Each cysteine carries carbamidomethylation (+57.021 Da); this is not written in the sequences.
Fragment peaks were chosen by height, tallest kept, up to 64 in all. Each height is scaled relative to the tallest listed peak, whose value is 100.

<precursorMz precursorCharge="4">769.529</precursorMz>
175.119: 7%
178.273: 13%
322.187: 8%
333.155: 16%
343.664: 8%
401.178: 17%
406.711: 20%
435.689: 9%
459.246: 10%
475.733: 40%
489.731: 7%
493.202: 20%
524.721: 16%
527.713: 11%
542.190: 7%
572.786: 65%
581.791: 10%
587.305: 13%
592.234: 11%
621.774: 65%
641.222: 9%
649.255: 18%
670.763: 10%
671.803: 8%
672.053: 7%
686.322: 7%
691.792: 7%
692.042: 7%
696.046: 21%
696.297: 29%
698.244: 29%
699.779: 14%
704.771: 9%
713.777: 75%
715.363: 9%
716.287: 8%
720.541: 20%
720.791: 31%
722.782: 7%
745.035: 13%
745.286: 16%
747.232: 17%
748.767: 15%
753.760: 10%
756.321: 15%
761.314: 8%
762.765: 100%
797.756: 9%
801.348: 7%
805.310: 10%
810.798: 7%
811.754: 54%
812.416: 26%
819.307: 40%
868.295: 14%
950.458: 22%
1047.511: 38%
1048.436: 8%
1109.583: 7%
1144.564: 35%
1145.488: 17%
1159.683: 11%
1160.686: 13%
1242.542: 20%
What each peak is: y1 at 175.119; y2 at 322.187; b5++ at 343.664; b6++ at 401.178; y6++ at 406.711; b7-H3PO4++ at 435.689; y3 at 459.246; b8-H3PO4++ at 493.202; y8-H3PO4++ at 524.721; b8++ at 542.190; y4 at 587.305; y10-H3PO4++ at 621.774; b10-H3PO4++ at 641.222; y10++ at 670.763; b5 at 686.322; b11-H3PO4++ at 698.244; y5 at 715.363; precursor-H3PO4++++ at 745.035; precursor-H3PO4++++ isotope at 745.286; b11++ at 747.232; b12-H3PO4++ at 762.765; b6 at 801.348; b12++ at 811.754; y6 at 812.416; b13-H3PO4++ at 819.307; b13++ at 868.295; y8-H3PO4 at 1048.436; y9-H3PO4 at 1145.488; y10-H3PO4 at 1242.542
Putative peptide: RREEDDS(+79.97)DS(+79.97)ENELPPS(+79.97)S(+79.97)PQQHFR
Estimated probability: 99%
Modified residues: phosphorylation on S7, phosphorylation on S9, phosphorylation on S16 and phosphorylation on S17 | Elemental formula: C112H175N37O57P4 | Calculated mass: 3074.0883 Da | Cleavages seen: 12 of 22 | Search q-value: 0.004 | Source protein: DNA replication licensing factor MCM2 (MCM2, P29469) | Protein's organism: Saccharomyces cerevisiae | Residues whose order the peaks leave open: R1-D5, S7-D8, S9-N11, P14-S17

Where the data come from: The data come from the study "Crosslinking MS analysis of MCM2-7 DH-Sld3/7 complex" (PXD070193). Sample source (organism): Saccharomyces cerevisiae. Recorded for this sample: run type: fraction series; material: purified MCM2-7 double hexamer-Sld3/Sld7 protein complex; treatment: BS3 crosslinking; dose: 5 mM BS3; extract: tryptic peptides, size exclusion enriched crosslinked peptides; fraction: SEC fraction 10. The peptides result from digestion with trypsin. Instrument = Orbitrap Fusion Lumos.